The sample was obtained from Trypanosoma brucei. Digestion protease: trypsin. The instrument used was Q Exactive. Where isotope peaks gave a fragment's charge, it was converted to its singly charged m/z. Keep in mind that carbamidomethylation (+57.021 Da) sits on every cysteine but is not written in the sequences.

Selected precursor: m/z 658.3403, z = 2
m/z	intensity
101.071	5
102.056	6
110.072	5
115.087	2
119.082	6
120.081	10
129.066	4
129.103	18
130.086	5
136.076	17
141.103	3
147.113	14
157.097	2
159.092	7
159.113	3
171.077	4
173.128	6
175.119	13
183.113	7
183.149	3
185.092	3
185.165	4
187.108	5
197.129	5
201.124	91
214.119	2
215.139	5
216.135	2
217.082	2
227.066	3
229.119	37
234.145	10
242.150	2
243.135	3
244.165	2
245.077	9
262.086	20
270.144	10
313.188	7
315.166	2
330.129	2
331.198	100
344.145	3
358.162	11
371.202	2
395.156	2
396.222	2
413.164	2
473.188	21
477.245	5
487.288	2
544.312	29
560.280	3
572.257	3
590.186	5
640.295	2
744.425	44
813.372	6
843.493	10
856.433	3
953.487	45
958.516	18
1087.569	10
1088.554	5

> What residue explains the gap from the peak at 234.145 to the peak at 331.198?
The step is 97.053; proline (P) has residue mass 97.053 and matches it.

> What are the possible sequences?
{"DLEDVSIGGVPSK": "almost certain"}

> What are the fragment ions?
331.198,y3
201.124,a2
744.425,y8
229.119,b2
544.312,y6
473.188,b4
129.103,y1-H2O
958.516,y10
147.113,y1
358.162,b3
1087.569,y11
843.493,y9
234.145,y2
245.077,int. ED
313.188,y3-H2O
102.056,immonium E
130.086,y1-NH3
187.108,int. VS
197.129,int. VP
215.139,int. LE-CO
159.113,int. VS-CO
572.257,b5
243.135,int. LE
185.092,int. PS
227.066,int. ED-H2O
344.145,int. EDV
487.288,y5
315.166,int. SIGG
217.082,int. ED-CO
216.135,y2-H2O
214.119,int. GGV
157.097,int. GV